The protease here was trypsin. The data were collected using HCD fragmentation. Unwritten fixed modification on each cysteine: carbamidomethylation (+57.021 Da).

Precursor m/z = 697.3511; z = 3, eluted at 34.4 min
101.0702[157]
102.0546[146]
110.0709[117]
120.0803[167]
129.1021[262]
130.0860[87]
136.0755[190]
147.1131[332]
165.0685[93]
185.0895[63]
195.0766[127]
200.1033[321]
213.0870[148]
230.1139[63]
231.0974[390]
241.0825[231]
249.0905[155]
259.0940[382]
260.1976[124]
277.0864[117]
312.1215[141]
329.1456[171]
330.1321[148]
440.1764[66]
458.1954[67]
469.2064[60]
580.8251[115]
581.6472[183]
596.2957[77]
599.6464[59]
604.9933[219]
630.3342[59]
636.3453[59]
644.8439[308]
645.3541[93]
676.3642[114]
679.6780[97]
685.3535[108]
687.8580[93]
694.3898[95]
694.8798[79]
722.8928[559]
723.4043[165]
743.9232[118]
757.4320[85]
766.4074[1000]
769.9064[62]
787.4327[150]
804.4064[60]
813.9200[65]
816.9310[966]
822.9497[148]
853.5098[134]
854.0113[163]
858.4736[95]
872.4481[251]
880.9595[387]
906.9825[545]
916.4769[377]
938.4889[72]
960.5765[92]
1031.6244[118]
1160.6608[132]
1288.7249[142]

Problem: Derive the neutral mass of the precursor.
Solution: (m/z − 1.00728) × 3 = 2089.031 Da.

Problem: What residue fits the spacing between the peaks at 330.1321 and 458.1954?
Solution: Observed 128.0633, residue mass 128.0586, matched to glutamine (Q).

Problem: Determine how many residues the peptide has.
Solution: Peptide length = 20 residues.

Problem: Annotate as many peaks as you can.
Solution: {"101.0702": "immonium Q", "102.0546": "a1", "129.1021": "y1-H2O", "130.0860": "y1-NH3", "147.1131": "y1", "200.1033": "int. AQ", "230.1139": "int. QT", "231.0974": "a2", "241.0825": "b2-H2O", "259.0940": "b2", "260.1976": "y2", "312.1215": "b3-H2O", "329.1456": "int. EAQ", "330.1321": "b3", "440.1764": "b4-H2O", "458.1954": "b4", "580.8251": "y11 2+", "636.3453": "y12-NH3 2+", "644.8439": "y12 2+", "694.3898": "y13 2+", "722.8928": "y14 2+", "766.4074": "y15 2+", "816.9310": "y16 2+", "872.4481": "y17-NH3 2+", "880.9595": "y17 2+", "916.4769": "y18 2+"}

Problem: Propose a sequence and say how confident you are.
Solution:
#1 EEAQTSGVQEAETRVGSALK (prob. 99%)

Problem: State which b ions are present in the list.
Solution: b2, b3 and b4.

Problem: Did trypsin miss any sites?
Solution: Yes, 1: after R14.

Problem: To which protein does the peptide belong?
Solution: EH domain-binding protein 1-like protein 1 (EHBP1L1, Q8N3D4), residues 879 to 898.